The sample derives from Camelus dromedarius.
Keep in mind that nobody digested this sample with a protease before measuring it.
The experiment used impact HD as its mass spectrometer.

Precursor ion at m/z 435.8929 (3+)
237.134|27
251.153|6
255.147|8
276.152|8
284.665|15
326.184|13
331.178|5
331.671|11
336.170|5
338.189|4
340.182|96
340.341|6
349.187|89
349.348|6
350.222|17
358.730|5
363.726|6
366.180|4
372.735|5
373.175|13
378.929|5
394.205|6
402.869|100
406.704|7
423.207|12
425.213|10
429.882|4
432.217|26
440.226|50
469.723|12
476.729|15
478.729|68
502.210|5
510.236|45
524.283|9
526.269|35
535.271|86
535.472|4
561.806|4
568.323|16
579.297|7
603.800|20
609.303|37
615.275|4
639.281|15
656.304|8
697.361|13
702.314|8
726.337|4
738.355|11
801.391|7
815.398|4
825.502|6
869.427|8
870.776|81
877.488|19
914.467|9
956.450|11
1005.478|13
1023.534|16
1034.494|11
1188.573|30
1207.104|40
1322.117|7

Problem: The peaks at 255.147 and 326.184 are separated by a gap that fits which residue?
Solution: They sit 71.037 apart, and that matches alanine (A) (residue mass 71.037).

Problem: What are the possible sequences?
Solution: VHLSGDEKNAVH
Assignment confidence: 99%

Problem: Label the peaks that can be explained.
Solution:
ion	m/z
y2	255.147
y3	326.184
y4	440.226
y5	568.323
y5++	284.665
y6	697.361
y6++	349.187
y7++	406.704
y8	869.427
y9	956.450
y9++	478.729
y10++	535.271
y11++	603.800
y11+++	402.869
b2	237.134
b3	350.222
b6	609.303
b7	738.355
b10++	526.269
y4-NH3	423.207
y5-NH3++	276.152
y6-H2O++	340.182
y9-H2O++	469.723
y11-H2O	1188.573
b8-NH3++	425.213
b10-NH3	1034.494
int(HL)	251.153
int(HLS)	338.189
int(DEK)	373.175